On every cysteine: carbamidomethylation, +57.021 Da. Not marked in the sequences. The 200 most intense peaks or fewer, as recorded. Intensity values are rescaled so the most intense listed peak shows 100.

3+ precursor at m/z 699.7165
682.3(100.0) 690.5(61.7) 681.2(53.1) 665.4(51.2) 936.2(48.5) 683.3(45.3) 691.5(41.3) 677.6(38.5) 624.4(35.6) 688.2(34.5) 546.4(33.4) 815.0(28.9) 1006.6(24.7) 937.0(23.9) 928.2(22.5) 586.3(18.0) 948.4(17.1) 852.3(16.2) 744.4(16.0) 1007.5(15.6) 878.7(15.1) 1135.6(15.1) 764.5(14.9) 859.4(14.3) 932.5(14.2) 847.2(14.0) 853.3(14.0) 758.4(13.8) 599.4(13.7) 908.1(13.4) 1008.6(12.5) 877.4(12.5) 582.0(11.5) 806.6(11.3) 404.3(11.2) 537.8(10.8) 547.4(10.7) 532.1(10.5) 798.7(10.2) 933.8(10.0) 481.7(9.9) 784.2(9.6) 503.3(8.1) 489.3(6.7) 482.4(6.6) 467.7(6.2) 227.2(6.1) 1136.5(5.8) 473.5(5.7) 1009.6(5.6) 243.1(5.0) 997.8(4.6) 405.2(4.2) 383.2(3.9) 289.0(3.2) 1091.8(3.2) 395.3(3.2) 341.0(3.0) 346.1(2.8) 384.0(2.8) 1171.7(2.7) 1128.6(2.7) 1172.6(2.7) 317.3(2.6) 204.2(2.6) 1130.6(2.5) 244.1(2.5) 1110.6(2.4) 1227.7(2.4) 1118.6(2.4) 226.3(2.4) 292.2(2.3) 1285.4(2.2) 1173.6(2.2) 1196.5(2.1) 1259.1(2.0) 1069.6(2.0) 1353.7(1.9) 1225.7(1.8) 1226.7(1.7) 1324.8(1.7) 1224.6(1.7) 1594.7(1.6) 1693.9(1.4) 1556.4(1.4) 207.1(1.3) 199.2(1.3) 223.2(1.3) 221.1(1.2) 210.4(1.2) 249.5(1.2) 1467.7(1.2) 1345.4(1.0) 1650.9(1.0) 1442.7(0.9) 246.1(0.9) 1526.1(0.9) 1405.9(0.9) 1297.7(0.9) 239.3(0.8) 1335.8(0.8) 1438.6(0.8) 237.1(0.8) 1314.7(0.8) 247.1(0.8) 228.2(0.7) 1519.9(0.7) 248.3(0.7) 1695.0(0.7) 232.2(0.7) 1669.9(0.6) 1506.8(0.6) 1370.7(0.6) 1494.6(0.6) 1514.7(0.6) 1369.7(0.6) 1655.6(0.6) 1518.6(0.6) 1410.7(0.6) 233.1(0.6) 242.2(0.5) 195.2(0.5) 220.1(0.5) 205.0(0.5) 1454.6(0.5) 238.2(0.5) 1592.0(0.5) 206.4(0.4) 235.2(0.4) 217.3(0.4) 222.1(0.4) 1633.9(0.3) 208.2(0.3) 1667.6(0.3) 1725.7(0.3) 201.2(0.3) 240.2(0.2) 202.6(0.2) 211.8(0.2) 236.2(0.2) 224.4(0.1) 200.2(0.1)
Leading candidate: LLNKIENHEFDQLVSIGK
Certainty: 0.99
Other candidates: none
Molecular formula: C94H153N25O29
Calculated mass: 2096.1266 Da
Backbone bonds with an ion: 12 of 17
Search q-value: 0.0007
Assignments:
m/z 204.2: y2
m/z 317.3: y3
m/z 404.3: y4
m/z 503.3: y5
m/z 744.4: y7
m/z 859.4: y8
m/z 1006.6: y9
m/z 1135.6: y10
m/z 758.4: y13++
m/z 815.0: y14++
m/z 878.7: y15++
m/z 586.3: y15+++
m/z 936.2: y16++
m/z 624.4: y16+++
m/z 227.2: b2
m/z 341.0: b3
m/z 481.7: b8++
m/z 1091.8: b9
m/z 546.4: b9++
m/z 677.6: b11++
m/z 847.2: b14++
m/z 599.4: y6-NH3
m/z 1118.6: y10-NH3
m/z 405.2: y4 M+1
m/z 1007.5: y9 M+1
m/z 1136.5: y10 M+1

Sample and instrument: The origin of the sample is Arabidopsis thaliana. Digest: trypsin. Instrument for these spectra: LTQ Orbitrap Velos. Expect fragment mass errors of up to 0.5 m/z.